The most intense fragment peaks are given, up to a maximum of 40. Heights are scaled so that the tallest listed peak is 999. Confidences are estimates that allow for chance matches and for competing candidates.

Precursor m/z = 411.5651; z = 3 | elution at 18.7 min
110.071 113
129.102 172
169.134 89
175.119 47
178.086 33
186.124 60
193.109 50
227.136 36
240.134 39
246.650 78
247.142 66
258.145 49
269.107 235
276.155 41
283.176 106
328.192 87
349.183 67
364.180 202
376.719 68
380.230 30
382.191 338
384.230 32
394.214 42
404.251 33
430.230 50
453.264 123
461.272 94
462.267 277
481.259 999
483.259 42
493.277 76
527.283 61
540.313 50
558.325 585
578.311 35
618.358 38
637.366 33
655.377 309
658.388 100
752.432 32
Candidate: HMLVPPPGKEK
Confidence: 0.99
Other candidates: none close
Mods: none; Elemental formula: C56H93N15O14S; Precursor mass error: -1.0 ppm; Backbone bonds with an ion: 8 of 10; Observed mass: 1231.673 Da; Order taken from the database: H1-M2, E10-K11
Marked peaks: imm(H) 110.071; y1-H2O+ 129.102; internal GK 186.124; y2-H2O+ 258.145; b2+ 269.107; y2+ 276.155; internal PGK 283.176; y6++ 328.192; b3-H2O+ 364.180; y7++ 376.719; internal PPGK 380.230; b3+ 382.191; y3+ 404.251; a4+ 453.264; y4+ 461.272; b4+ 481.259; y5-H2O+ 540.313; y5+ 558.325; b5+ 578.311; y6-H2O+ 637.366; y6+ 655.377; y7+ 752.432

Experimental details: Sample conditions: run type: standard. Method used for fragmentation: HCD. The sample consists of synthetic peptides.